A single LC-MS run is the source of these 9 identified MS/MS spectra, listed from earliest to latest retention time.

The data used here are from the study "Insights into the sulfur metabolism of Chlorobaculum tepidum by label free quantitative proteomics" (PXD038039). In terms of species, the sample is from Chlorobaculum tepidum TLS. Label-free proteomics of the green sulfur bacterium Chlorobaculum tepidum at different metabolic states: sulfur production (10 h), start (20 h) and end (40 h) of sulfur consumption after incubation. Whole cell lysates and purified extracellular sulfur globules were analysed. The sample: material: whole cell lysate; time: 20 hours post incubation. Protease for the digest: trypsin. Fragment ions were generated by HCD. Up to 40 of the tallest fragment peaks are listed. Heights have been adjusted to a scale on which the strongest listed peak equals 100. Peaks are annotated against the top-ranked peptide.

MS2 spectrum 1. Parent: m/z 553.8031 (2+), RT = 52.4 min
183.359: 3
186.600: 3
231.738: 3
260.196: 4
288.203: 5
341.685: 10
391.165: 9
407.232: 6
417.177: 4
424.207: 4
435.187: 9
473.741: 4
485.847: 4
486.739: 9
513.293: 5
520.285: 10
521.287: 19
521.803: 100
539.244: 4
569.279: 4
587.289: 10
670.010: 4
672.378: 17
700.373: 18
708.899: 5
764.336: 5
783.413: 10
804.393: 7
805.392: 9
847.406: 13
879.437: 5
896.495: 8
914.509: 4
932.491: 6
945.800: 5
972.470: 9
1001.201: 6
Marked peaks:
260.196 y2
407.232 y3
587.289 b6
700.373 b7
847.406 b8
424.207 b8^2+
932.491 y9-H2O
569.279 b6-H2O
341.685 b7-H2O^2+
783.413 b8-CH4SO
896.495 b9-CH4SO
672.378 a7
521.803 precursor-CH4SO^2+
Suggested sequence: RAGNTSIM(ox)LK, high

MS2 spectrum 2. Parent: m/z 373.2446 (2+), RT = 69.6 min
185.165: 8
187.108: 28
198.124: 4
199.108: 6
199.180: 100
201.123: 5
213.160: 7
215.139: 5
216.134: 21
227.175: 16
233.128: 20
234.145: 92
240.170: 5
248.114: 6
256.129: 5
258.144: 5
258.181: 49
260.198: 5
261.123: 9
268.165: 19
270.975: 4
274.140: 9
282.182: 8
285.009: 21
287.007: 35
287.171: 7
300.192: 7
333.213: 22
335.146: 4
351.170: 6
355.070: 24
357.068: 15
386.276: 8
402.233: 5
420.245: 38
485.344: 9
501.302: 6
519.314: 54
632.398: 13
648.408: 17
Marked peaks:
234.145 y2
333.213 y3
420.245 y4
519.314 y5
632.398 y6
227.175 b2
216.134 y2-H2O
402.233 y4-H2O
501.302 y5-H2O
199.180 a2
185.165 internal IV-CO
187.108 internal VS
213.160 internal IV
256.129 internal SVS-H2O
274.140 internal SVS
282.182 internal IVS-H2O
300.192 internal IVS
Suggested sequence: LIVSVSK, very high

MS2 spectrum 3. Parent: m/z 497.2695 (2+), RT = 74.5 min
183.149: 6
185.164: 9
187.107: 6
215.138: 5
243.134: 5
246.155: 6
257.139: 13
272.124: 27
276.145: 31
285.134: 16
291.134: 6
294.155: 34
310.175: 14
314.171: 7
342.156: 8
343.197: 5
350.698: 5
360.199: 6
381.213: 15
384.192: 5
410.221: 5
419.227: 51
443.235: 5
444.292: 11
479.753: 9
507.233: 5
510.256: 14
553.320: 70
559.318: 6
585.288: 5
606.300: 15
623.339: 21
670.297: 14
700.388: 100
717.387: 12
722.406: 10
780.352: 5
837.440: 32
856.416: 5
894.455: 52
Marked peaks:
310.175 y2
381.213 y3
510.256 y4
623.339 y5
722.406 y6
837.440 y7
894.455 y8
272.124 b3
314.171 internal IEA
Suggested sequence: VGDVIEAYK, high

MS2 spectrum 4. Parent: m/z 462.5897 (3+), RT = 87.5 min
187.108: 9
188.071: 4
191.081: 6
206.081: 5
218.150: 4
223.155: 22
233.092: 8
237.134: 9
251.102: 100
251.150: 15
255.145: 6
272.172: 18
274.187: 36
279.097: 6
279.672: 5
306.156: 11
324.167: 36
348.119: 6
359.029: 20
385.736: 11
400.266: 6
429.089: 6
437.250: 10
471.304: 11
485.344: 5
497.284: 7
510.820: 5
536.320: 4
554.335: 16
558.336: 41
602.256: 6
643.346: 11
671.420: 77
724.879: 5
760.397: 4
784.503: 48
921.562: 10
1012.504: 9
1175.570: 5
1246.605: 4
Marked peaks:
272.172 y2
400.266 y3
471.304 y4
558.336 y5
279.672 y5^2+
671.420 y6
784.503 y7
921.562 y8
510.820 y9^2+
554.335 y10^2+
279.097 b2
602.256 b5
255.145 y2-NH3
348.119 b3-H2O
251.102 a2
187.108 internal SV
223.155 internal HI-CO
237.134 internal VH
251.150 internal HI
306.156 internal SVH-H2O
324.167 internal SVH
437.250 internal SVHI
Suggested sequence: DYSVHILSAKPR, very high

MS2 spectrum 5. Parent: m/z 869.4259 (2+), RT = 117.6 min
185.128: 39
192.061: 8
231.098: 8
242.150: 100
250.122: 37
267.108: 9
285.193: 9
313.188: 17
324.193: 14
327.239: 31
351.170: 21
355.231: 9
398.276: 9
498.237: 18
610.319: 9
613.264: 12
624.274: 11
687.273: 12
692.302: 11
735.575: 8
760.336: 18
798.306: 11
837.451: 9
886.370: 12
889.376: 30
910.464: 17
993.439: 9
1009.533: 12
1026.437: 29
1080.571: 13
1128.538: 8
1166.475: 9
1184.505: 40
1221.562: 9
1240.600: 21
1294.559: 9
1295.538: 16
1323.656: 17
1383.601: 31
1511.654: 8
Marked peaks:
910.464 y8
1009.533 y9
1080.571 y10
1323.656 y12
Suggested sequence: GLPM(ox)NEAVAEAISYTR, high

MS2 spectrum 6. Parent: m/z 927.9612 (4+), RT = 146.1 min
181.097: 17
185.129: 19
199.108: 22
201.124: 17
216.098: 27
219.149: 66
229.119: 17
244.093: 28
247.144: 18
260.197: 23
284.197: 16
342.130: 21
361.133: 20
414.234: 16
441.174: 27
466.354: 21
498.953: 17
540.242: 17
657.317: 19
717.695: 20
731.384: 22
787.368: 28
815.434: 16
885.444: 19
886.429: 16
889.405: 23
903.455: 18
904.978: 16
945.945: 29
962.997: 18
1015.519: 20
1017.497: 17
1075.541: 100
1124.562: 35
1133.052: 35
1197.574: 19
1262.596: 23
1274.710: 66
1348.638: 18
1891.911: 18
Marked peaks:
260.197 y2
1274.710 y10
904.978 y14^2+
1075.541 y17^2+
1133.052 y18^2+
1197.574 y19^2+
247.144 b2
903.455 b8
787.368 b7-NH3
885.444 b8-H2O
886.429 b8-NH3
219.149 a2
185.129 internal IA
201.124 internal TV
216.098 internal NT
229.119 internal VE
244.093 internal NE
284.197 internal VIA
342.130 internal EDP
414.234 internal NTVV
Suggested sequence: FVNENTVVIAVEEDPEDENYKPLRENYELLK, high

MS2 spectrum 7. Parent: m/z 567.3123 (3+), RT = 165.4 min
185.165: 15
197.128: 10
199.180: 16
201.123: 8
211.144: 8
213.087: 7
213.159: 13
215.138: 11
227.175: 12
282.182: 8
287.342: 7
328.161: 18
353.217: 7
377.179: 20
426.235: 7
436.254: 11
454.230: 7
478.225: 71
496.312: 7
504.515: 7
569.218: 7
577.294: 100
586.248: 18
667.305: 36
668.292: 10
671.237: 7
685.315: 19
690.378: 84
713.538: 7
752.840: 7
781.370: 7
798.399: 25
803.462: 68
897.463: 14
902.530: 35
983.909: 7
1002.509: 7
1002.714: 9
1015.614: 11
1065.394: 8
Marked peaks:
377.179 y3
478.225 y4
577.294 y5
690.378 y6
803.462 y7
902.530 y8
1015.614 y9
586.248 b5
685.315 b6
798.399 b7
897.463 b8
569.218 b5-NH3
667.305 b6-H2O
668.292 b6-NH3
781.370 b7-NH3
185.165 internal VL-CO
199.180 internal IL-CO
201.123 internal VT
213.159 internal VL
227.175 internal IL
328.161 internal VNN
Suggested sequence: EEVNNVLVILVTSDR, very high

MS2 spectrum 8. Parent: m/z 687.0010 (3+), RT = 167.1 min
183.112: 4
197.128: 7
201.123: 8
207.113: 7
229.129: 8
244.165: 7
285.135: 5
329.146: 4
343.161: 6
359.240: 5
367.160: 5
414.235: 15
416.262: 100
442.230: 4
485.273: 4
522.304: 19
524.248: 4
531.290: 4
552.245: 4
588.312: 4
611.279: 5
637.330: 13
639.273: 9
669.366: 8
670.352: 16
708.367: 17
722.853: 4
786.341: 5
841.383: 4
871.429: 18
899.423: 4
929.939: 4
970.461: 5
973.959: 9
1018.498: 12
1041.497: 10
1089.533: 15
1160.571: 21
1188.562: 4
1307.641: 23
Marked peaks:
359.240 y3
522.304 y4
637.330 y5
708.367 y6
871.429 y7
1018.498 y8
1089.533 y9
1160.571 y10
1307.641 y11
722.853 y12^2+
929.939 y16^2+
201.123 b2
899.423 b8
970.461 b9
1041.497 b10
1188.562 b11
229.129 y2-NH3
183.112 b2-H2O
244.165 a3
285.135 internal HF
Suggested sequence: LSADDLHFAAFYADYLAR, very high

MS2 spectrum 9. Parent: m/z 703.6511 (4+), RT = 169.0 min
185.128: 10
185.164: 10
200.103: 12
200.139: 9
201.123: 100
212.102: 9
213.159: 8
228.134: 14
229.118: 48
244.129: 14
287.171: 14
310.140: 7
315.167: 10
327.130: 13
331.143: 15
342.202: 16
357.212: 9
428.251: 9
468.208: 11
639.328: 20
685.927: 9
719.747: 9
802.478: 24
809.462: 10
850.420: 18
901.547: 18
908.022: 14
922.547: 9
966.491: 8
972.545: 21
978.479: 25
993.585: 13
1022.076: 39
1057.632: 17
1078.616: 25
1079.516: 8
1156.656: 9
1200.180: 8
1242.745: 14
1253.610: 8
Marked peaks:
802.478 y7
901.547 y8
1057.632 y10
1242.745 y12
685.927 y13^2+
908.022 y17^2+
972.545 y18^2+
1022.076 y19^2+
1078.616 y20^2+
1156.656 y22^2+
1200.180 y23^2+
229.118 b2
342.202 b3
201.123 a2
185.128 internal LA
185.164 internal VI-CO
200.139 internal VQ-CO
213.159 internal VI
228.134 internal VQ
244.129 internal DK
315.167 internal ASGV
357.212 internal LDK
Suggested sequence: DILASGVIVESELDKGKGVVSTVLVQR, very high